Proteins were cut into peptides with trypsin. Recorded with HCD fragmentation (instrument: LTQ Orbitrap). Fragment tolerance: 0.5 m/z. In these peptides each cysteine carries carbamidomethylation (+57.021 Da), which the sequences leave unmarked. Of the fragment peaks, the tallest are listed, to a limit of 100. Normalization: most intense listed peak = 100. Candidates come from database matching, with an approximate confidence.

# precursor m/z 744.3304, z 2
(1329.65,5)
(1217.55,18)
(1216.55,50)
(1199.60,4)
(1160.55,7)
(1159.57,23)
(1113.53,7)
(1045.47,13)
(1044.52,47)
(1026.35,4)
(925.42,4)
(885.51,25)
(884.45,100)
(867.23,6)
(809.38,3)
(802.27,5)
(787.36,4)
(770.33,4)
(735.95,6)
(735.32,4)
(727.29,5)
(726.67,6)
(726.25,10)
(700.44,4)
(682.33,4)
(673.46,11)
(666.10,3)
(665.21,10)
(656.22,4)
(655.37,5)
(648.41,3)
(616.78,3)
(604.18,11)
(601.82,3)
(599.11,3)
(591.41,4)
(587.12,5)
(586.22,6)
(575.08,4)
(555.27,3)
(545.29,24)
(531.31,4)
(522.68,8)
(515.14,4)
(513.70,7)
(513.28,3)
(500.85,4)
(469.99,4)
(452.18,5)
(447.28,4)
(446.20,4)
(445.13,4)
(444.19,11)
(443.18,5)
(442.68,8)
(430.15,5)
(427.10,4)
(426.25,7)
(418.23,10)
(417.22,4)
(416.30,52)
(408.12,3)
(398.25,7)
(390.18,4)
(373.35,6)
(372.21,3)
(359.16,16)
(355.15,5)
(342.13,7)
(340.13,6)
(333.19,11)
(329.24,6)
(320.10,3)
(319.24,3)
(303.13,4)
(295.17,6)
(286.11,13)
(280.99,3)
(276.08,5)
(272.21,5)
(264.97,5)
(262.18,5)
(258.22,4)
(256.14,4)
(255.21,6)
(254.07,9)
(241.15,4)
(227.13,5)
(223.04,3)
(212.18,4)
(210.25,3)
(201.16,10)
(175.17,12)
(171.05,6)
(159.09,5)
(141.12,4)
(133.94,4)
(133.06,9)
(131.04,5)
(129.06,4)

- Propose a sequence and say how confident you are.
  ASLGDCPNQEGPSR
Chance of being right: 0.99

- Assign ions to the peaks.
  a2: 131.04
b2-H2O: 141.12
b2: 159.09
y1: 175.17
b3-H2O: 254.07
y2: 262.18
b3: 272.21
b4: 329.24
y3: 359.16
y4-H2O: 398.25
y4: 416.30
y4 iso1: 417.22
b5-H2O: 426.25
y8²⁺: 442.68
b5: 444.19
b5 iso1: 445.13
y9²⁺: 522.68
y5: 545.29
b6-H2O: 586.22
b6: 604.18
y6-H2O: 655.37
y12²⁺: 665.21
y6: 673.46
y8: 884.45
y8 iso1: 885.51
b9-H2O: 925.42
y9: 1044.52
y9 iso1: 1045.47
y10: 1159.57
y10 iso1: 1160.55
y11-NH3: 1199.60
y11: 1216.55
y11 iso1: 1217.55
y12: 1329.65